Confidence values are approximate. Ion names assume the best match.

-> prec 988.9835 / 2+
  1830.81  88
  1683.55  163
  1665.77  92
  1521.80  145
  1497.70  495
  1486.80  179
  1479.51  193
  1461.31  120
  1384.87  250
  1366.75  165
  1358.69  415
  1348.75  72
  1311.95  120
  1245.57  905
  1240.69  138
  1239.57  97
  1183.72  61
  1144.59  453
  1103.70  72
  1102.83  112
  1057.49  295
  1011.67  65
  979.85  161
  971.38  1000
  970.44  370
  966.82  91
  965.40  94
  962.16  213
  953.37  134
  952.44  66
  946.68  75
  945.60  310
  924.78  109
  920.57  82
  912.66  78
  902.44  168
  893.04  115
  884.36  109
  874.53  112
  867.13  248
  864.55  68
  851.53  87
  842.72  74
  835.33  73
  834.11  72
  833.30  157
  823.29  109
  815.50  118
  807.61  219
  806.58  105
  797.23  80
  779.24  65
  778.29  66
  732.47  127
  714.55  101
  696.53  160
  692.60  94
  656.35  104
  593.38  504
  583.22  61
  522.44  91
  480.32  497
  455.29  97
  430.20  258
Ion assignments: 480.32 [y3 +WFK]; 593.38 [y4 +I]; 692.60 [y5 +V]; 807.61 [y6 +D]; 970.44 [y7 +Y]; 1057.49 [y8 +S]; 1144.59 [y9 +S]; 1245.57 [y10 +T]; 1358.69 [y11 +I]; 1486.80 [y12 +Q]; 851.53 [y14^2 +SQ]; 945.60 [y16^2 +ST]; 732.47 [b7]; 833.30 [b8 +T]; 920.57 [b9 +S]; 1497.70 [b14]; 1830.81 [b16 +WF]; 952.44 [y7-H2O]; 953.37 [y7-NH3]; 893.04 [y15-H2O^2]; 815.50 [b8-H2O]; 902.44 [b9-H2O]; 1366.75 [b13-H2O]; 1665.77 [b15-H2O]; 979.85 [p-H2O^2]; 834.11 [b8 M+1]
Proposed sequence: SSTSQQITSSYDVIWFK
Reliability: near certain
Could also be: none
Modifications: none | Formula: C89H133N21O30 | Mass error: -0.1 ppm | Bond coverage: 13 of 16 | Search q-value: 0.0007 | From protein: Ubiquitin carboxyl-terminal hydrolase YUH1 (YUH1, P35127) | Protein's organism: Saccharomyces cerevisiae | Residues whose order the peaks leave open: S2-T3, S4-Q5, W15-F16

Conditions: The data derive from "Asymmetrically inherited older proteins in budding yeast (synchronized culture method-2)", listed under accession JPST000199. Biological source: Saccharomyces cerevisiae. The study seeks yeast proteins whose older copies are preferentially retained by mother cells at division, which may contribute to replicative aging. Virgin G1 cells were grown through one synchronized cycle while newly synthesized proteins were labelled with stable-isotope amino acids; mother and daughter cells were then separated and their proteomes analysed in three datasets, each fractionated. The sample: run type: fraction series; material: mother cells; time: one synchronized cell cycle from virgin G1 cells; fraction: 9. The digestion used trypsin. Data were collected on LTQ Orbitrap. Fragment tolerance: 0.5 m/z.